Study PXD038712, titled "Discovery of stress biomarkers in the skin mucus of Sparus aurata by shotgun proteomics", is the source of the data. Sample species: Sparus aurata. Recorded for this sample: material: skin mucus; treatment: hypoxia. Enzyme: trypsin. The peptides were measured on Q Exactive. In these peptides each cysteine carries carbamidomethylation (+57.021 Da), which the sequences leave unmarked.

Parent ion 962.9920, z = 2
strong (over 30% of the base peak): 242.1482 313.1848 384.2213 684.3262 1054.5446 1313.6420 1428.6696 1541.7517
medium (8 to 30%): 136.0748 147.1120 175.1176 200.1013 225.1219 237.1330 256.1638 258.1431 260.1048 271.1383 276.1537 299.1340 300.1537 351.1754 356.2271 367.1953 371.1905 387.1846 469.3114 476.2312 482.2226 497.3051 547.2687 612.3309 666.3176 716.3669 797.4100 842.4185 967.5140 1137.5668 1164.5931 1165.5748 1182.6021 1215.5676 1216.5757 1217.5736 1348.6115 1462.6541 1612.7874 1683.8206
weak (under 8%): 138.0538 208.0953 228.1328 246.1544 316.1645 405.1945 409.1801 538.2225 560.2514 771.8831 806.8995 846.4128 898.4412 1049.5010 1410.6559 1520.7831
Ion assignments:
m/z 147.11: y1
m/z 276.15: y2
m/z 405.19: y3
m/z 476.23: y4
m/z 547.27: y5
m/z 684.33: y6
m/z 797.41: y7
m/z 967.51: y9
m/z 1054.54: y10
m/z 1182.60: y11
m/z 1313.64: y12
m/z 1428.67: y13
m/z 1541.75: y14
m/z 1612.79: y15
m/z 806.90: y15(2+)
m/z 1683.82: y16
m/z 842.42: y16(2+)
m/z 242.15: b2
m/z 313.18: b3
m/z 384.22: b4
m/z 497.31: b5
m/z 612.33: b6
m/z 1520.78: b15
m/z 258.14: y2-H2O
m/z 387.18: y3-H2O
m/z 666.32: y6-H2O
m/z 1164.59: y11-H2O
m/z 1165.57: y11-NH3
m/z 1410.66: y13-H2O
m/z 225.12: b2-NH3
m/z 367.20: b4-NH3
m/z 716.37: b14-H2O(2+)
m/z 356.23: a4
m/z 469.31: a5
m/z 200.10: int QA
m/z 256.16: int AAL
m/z 260.10: int MQ
m/z 271.14: int QAA
m/z 300.15: int ALD
m/z 371.19: int AALD
m/z 409.18: int HAAE
ID: LQAALDMQSGIIHAAEEK
Probability correct: 99%
Modifications: none | Theoretical neutral mass: 1923.9724 Da | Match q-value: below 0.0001 | From protein: Proteasome 26S subunit, non-ATPase 11b (PSMD11, A0A671XNT5) | Taxon: Sparus aurata | Measured neutral mass: 1923.969 Da | Order not fixed by the main ion series: L1-Q2, G10-I11